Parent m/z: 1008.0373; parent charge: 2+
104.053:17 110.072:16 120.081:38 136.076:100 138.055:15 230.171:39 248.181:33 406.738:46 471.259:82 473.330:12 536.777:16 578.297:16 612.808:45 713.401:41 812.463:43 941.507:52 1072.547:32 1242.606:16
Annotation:
| m/z | ion |
|---|---|
| 136.076 | imm. Y |
| 941.507 | b7 |
| 812.463 | b6 |
| 713.401 | b5 |
| 230.171 | tag ion |
| 1072.547 | b8 |
| 104.053 | imm. M |
| 1242.606 | b10-H2O |
First choice: [+229.1629]-APSVEVEMTSYLLLAY, 0.80

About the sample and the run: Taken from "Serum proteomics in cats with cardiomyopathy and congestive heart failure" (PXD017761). The specimen is from Felis catus. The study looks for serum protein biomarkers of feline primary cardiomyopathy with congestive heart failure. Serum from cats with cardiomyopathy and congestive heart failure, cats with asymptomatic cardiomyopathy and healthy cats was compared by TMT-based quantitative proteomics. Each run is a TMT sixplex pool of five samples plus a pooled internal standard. Conditions of this sample: material: serum. Cleaved with trypsin. Spectra were acquired on Q Exactive.